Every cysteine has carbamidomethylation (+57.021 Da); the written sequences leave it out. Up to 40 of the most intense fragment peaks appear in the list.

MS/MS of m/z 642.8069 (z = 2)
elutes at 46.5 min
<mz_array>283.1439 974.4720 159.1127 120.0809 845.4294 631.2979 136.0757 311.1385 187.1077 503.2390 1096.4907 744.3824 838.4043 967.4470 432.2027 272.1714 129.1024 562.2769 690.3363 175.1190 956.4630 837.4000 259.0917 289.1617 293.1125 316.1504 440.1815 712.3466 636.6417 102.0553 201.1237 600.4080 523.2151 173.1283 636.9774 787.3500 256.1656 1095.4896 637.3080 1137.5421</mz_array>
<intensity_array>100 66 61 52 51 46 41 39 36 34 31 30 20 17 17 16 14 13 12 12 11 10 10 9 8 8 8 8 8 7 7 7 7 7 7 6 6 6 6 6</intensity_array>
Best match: FYETLQACPR (prob. 0.99)
Modified residues: only the fixed ones
Monoisotopic mass: 1283.5969 Da
Precursor error: +1.9 ppm
Share of listed intensity explained: 65%
Bond coverage: 9 of 9
From protein: Zinc finger protein with KRAB and SCAN domains 2 (ZKSCAN2, Q63HK3)
Residues: 360-369
Organism: Homo sapiens
Order taken from the database: none
Labelled peaks: 102.0553 Imm-E; 120.0809 Imm-F; 136.0757 Imm-Y; 175.1190 y1; 272.1714 y2; 283.1439 a2; 293.1125 internal YE; 311.1385 b2; 316.1504 y5++; 432.2027 y3; 440.1815 b3; 503.2390 y4; 523.2151 b4-H2O; 631.2979 y5; 744.3824 y6; 845.4294 y7; 956.4630 y8-H2O; 974.4720 y8; 1137.5421 y9

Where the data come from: Sample organism: Homo sapiens. Conditions of this sample: strain: U2OS; treatment: hydroxyurea; time: 2 h; extract: His10-SUMO-2 conjugate purification (denaturing). The protease here was trypsin. Acquired with HCD fragmentation.